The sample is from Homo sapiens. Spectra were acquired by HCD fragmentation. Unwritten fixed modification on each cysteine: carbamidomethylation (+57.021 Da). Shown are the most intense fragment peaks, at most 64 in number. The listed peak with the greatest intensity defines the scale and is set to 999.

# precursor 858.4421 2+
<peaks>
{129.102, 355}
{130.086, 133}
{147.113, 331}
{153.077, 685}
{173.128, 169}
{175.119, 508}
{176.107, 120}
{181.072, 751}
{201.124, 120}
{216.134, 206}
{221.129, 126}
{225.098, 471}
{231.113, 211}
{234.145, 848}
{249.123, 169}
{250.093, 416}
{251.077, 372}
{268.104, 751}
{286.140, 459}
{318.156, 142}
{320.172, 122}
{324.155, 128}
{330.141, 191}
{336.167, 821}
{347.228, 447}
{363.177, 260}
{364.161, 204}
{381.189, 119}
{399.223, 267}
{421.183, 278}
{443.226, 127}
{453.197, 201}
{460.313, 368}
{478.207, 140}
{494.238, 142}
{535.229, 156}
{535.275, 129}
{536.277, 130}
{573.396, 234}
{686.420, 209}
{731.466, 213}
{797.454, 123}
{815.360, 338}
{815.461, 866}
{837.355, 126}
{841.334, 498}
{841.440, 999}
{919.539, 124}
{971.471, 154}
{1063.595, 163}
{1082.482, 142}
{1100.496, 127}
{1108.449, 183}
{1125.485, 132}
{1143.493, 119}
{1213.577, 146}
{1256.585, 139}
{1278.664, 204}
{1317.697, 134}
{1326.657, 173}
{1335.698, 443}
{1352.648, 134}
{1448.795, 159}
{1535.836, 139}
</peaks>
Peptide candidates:
#1 (carb)-HSLGGGTGSGMGTLLLSK (0.50)
#2 (carb)-HSLGGGTGSGMGTLLISK (0.50)
Leucine and isoleucine cannot be told apart here.
Ions assigned under the best match:
<peaks>
{129.102, 355} "y1-H2O"
{130.086, 133} "y1-NH3"
{147.113, 331} "y1"
{153.077, 685} "a1"
{173.128, 169} "internal SL-CO"
{175.119, 508} "unassigned"
{176.107, 120} "unassigned"
{181.072, 751} "b1"
{201.124, 120} "internal SL"
{216.134, 206} "y2-H2O"
{221.129, 126} "unassigned"
{225.098, 471} "unassigned"
{231.113, 211} "unassigned"
{234.145, 848} "y2"
{249.123, 169} "unassigned"
{250.093, 416} "b2-H2O"
{251.077, 372} "unassigned"
{268.104, 751} "b2"
{286.140, 459} "unassigned"
{318.156, 142} "unassigned"
{320.172, 122} "unassigned"
{324.155, 128} "unassigned"
{330.141, 191} "unassigned"
{336.167, 821} "unassigned"
{347.228, 447} "y3"
{363.177, 260} "b3-H2O"
{364.161, 204} "unassigned"
{381.189, 119} "b3"
{399.223, 267} "unassigned"
{421.183, 278} "unassigned"
{443.226, 127} "unassigned"
{453.197, 201} "unassigned"
{460.313, 368} "y4"
{478.207, 140} "unassigned"
{494.238, 142} "unassigned"
{535.229, 156} "unassigned"
{535.275, 129} "unassigned"
{536.277, 130} "unassigned"
{573.396, 234} "y5"
{686.420, 209} "unassigned"
{731.466, 213} "y7"
{797.454, 123} "unassigned"
{815.360, 338} "unassigned"
{815.461, 866} "unassigned"
{837.355, 126} "unassigned"
{841.334, 498} "unassigned"
{841.440, 999} "unassigned"
{919.539, 124} "y9"
{971.471, 154} "unassigned"
{1063.595, 163} "y11"
{1082.482, 142} "unassigned"
{1100.496, 127} "unassigned"
{1108.449, 183} "unassigned"
{1125.485, 132} "b13-H2O"
{1143.493, 119} "b13"
{1213.577, 146} "unassigned"
{1256.585, 139} "b14"
{1278.664, 204} "y14"
{1317.697, 134} "y15-H2O"
{1326.657, 173} "unassigned"
{1335.698, 443} "y15"
{1352.648, 134} "unassigned"
{1448.795, 159} "y16"
{1535.836, 139} "y17"
</peaks>